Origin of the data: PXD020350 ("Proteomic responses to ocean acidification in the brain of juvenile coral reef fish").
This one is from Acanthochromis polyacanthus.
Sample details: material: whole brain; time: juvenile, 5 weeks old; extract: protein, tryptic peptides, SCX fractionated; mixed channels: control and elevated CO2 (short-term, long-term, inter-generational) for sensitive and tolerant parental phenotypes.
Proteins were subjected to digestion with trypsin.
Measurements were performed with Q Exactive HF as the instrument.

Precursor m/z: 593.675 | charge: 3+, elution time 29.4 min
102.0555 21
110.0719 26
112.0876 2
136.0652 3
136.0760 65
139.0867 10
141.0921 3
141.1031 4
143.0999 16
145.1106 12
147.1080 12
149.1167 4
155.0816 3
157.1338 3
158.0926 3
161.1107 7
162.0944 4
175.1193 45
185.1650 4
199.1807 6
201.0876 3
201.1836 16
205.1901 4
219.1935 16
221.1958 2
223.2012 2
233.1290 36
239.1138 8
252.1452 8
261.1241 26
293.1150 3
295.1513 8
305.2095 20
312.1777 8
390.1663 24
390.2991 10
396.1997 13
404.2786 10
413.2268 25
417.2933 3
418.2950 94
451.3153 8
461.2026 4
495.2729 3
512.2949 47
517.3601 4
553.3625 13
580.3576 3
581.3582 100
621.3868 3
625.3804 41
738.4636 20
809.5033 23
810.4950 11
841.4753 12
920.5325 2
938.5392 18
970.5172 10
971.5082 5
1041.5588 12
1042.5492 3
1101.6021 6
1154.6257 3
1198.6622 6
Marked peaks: 175.1193 (y1); 312.1777 (y2); 413.2268 (y3); 512.2949 (y4); 625.3804 (y5); 738.4636 (y6); 809.5033 (y7); 938.5392 (y8); 1101.6021 (y9); 1198.6622 (y10); 418.2950 (b1); 581.3582 (b2); 841.4753 (b4); 970.5172 (b5); 1041.5588 (b6); 1154.6257 (b7); 158.0926 (y1-NH3); 295.1513 (y2-NH3); 396.1997 (y3-NH3); 495.2729 (y4-NH3); 920.5325 (y8-H2O); 390.2991 (a1); 553.3625 (a2); 201.0876 (internal EA); 233.1290 (internal YP-CO); 239.1138 (internal TH); 261.1241 (internal YP); 293.1150 (internal YE); 390.1663 (internal PYE); 461.2026 (internal PYEA); 102.0555 (immonium E); 110.0719 (immonium H); 112.0876 (immonium R-NH3); 136.0760 (immonium Y)
Rank 1: (itraq8)-IYPYEALIVTHR [99%]
Mods: an iTRAQ 8-plex tag on the N-terminus | Molecular formula: C77[13C]7H131N20[15N]O21 | Bonds covered: 11 of 11 | Source protein: Dematin actin binding protein (A0A3Q1EQI1) | Location: 314-325 | Taxon: Acanthochromis polyacanthus | Precursor neutral mass: 1778.003 Da | Residues the ladder does not order: none